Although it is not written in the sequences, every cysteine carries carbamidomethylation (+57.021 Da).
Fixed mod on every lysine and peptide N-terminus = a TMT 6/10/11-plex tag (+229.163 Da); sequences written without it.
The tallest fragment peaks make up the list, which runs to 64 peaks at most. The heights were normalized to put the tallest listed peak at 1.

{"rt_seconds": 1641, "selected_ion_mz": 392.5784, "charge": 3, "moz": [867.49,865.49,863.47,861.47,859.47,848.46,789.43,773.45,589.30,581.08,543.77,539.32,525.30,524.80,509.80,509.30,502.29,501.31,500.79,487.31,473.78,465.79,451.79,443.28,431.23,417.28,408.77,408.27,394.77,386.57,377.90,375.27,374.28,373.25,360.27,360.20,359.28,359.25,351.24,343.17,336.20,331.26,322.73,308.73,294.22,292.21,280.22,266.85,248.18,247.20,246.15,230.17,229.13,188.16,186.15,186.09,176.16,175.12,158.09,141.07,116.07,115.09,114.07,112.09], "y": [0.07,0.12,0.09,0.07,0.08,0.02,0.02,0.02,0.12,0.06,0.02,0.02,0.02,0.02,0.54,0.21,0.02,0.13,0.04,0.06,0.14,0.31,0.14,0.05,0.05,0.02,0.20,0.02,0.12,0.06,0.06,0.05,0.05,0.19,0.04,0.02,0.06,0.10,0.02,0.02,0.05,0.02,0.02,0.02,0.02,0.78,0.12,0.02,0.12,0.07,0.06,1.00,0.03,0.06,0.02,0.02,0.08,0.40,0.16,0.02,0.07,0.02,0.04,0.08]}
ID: KGTANAR
Conf.: 0.99
Modified residues: only the fixed ones
Molecular formula: C44[13C]8H92N14[15N]2O14
Theoretical neutral mass: 1174.7188 Da
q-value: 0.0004
From protein: Large ribosomal subunit protein eL19 (Rpl19, P84099)
Position in protein: 82-88
Neutral mass: 1174.713 Da
Residues the ladder does not order: none
Identified fragments:
cleaved tag 230.17
y_1+ 175.12
b_5++ 465.79
b_4++ 408.77
b_3++ 373.25
y_1-NH3+ 158.09
b_6++ 501.31
y_6+ 589.30
imm(R-NH3) 112.09
prec-H2O+++ 386.57
y_2+ 246.15
y_4+ 431.23
y_2-NH3+ 229.13
y_3-NH3+ 343.17
b_1++ 294.22
y_3+ 360.20
b_2++ 322.73

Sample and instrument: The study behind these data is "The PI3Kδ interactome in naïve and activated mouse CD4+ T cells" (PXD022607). Organism: Mus musculus. Sample details: material: CD4+ T cell blasts; extract: streptavidin affinity purification; mixed: p110δ-AviTag vs control pull-down, unstimulated vs TCR-stimulated. Proteins were proteolysed with trypsin. Instrument = Q Exactive Plus; fragmentation = HCD.